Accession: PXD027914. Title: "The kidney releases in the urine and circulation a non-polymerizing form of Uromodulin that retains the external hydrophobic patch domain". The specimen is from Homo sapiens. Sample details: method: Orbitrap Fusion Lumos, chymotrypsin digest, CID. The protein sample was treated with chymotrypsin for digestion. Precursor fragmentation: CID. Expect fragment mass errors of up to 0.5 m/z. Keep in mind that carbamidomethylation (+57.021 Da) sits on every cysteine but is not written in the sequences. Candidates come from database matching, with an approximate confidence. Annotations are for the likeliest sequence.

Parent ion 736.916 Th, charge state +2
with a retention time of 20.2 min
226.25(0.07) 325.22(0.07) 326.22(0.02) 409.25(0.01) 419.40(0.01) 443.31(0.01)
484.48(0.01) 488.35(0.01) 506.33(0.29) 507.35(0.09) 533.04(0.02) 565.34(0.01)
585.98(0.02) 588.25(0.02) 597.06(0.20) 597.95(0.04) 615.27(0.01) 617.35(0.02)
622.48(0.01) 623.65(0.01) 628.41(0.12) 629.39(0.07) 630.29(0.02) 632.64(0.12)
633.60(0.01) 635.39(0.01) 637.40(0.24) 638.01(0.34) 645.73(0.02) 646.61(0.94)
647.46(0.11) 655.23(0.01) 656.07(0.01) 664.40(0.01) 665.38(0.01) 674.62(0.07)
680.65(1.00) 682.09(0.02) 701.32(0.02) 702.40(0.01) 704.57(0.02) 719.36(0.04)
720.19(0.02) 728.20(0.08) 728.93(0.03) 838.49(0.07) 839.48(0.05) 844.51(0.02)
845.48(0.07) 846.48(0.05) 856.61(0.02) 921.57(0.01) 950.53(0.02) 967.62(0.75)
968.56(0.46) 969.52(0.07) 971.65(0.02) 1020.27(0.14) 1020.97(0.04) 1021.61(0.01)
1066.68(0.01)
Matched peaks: 506.33 [y4], 507.35 [y4 isotope], 597.06 [b11++], 617.35 [y5-H2O], 628.41 [b6], 637.40 [b12-H2O++], 646.61 [b12++], 728.20 [p-H2O++], 838.49 [b8], 839.48 [b8 isotope], 845.48 [y7], 967.62 [b9], 968.56 [b9 isotope]
Rank 1: SKARGQPLEPKVY
Conf.: very strong
Other candidates: none found
Formula: C66H109N19O19 | Theoretical neutral mass: 1471.8147 Da | Intensity explained: 55% | Bond coverage: 5 of 12